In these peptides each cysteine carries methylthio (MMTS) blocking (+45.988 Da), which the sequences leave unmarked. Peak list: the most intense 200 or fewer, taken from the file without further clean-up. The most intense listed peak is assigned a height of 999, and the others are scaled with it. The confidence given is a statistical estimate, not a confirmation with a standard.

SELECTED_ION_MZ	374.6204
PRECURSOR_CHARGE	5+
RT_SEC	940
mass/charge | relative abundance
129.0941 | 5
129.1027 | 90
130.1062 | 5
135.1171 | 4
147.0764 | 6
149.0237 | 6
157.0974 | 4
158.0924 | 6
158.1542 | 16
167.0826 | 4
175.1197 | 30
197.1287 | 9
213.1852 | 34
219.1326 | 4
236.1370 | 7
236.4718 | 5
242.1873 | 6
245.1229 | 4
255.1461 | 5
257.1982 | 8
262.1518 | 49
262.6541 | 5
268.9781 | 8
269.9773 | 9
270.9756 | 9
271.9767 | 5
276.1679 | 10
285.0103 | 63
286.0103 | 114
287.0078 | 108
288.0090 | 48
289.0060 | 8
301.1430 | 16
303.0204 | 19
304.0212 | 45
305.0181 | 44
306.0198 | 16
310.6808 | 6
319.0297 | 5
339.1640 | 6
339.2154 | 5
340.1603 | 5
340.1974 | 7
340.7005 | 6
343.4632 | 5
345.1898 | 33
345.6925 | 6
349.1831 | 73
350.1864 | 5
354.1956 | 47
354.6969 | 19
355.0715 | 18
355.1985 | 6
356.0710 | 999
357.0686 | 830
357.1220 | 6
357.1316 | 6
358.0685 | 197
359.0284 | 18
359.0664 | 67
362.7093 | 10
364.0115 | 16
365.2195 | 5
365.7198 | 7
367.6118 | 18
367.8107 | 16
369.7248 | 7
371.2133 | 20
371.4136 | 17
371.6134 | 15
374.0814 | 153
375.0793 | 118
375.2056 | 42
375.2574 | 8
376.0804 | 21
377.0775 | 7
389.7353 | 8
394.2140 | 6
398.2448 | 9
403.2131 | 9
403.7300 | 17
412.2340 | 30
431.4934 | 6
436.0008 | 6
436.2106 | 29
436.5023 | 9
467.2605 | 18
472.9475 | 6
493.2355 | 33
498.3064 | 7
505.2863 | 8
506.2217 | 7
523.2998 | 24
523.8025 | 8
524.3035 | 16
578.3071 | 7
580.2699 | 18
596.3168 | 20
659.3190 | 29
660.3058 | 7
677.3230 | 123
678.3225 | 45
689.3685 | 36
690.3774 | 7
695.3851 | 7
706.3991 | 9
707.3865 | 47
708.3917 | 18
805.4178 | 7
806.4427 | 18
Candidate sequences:
1. KARPSPSVIKKPSGSSSR: 0.90
Mods: none | Elemental formula: C79H141N27O25 | Precursor error: +3.4 ppm | Intensity explained: 17% | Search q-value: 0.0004 | Species: Mus musculus | Residues whose order the peaks leave open: K1-R3, P4-S7, V8-I9, G14-S15
Peaks accounted for: y1-NH3 = 158.0924 | y1 = 175.1197 | y2-NH3 = 245.1229 | y2 = 262.1518 | b6-NH3++ = 310.6808 | y7++ = 339.1640 | b3-NH3 = 339.2154 | y3 = 349.1831 | y3 isotope = 350.1864 | b7-NH3++ = 354.1956 | b7-NH3++ isotope = 354.6969 | b7-NH3++ 2nd isotope = 355.1985 | b7++ = 362.7093 | parent-NH3^5 = 371.2133 | parent-NH3^5 isotope = 371.4136 | parent-NH3^5 2nd isotope = 371.6134 | y8++ = 403.2131 | b8-NH3++ = 403.7300 | y9++ = 467.2605 | y5 = 493.2355 | y15+++ = 505.2863 | b5-NH3 = 523.2998 | b5-NH3 isotope = 524.3035 | y6 = 580.2699 | y7-H2O = 659.3190 | y7 = 677.3230 | y7 isotope = 678.3225 | b7-H2O = 706.3991 | b7-NH3 = 707.3865 | b7-NH3 isotope = 708.3917 | y8 = 805.4178

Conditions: Species of origin: Mus musculus. Conditions of this sample: strain: C2C12; material: myoblast cell protein extract; treatment: biotinylated lnc-GD2H RNA pulldown; extract: streptavidin RNA pulldown, excised gel band. Proteolysis: trypsin. Instrument used: Q Exactive.